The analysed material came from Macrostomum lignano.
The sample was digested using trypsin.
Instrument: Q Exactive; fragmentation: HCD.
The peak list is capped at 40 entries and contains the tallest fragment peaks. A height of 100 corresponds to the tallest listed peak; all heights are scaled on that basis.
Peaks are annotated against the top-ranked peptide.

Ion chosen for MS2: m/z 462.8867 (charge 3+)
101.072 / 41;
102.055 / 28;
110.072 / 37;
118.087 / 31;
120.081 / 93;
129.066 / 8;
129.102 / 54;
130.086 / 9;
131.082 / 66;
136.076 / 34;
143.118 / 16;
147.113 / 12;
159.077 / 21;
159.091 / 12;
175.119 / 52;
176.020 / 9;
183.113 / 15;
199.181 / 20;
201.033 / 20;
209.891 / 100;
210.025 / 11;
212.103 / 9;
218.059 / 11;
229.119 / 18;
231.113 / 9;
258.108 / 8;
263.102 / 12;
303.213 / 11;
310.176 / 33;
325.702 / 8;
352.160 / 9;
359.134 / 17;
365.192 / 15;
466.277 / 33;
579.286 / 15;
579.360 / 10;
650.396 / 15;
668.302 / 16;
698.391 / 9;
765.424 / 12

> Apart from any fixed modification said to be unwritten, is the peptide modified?
Yes. Mods: carbamidomethylation on C2.

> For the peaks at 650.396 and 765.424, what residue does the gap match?
The separation is 115.028, consistent with aspartate (D) at residue mass 115.027.

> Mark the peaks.
- y1, 175.119
- y2, 303.213
- y3, 466.277
- y4, 579.360
- y5, 650.396
- y5^2, 325.702
- y6, 765.424
- b2, 218.059
- Imm-Q, 101.072
- Imm-E, 102.055
- Imm-F, 120.081
- Imm-Y, 136.076

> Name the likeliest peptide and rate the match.
GC[Carbamidomethyl]QEFDAIYKR, confident, 99%

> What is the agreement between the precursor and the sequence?
Error in ppm: -1.1 (calculated m/z 462.8872).

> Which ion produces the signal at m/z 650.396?
For m/z 650.396, the assignment is y5: the last 5 residues (AIYKR), charge 1+.

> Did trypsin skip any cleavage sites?
It contains 1, located after K10.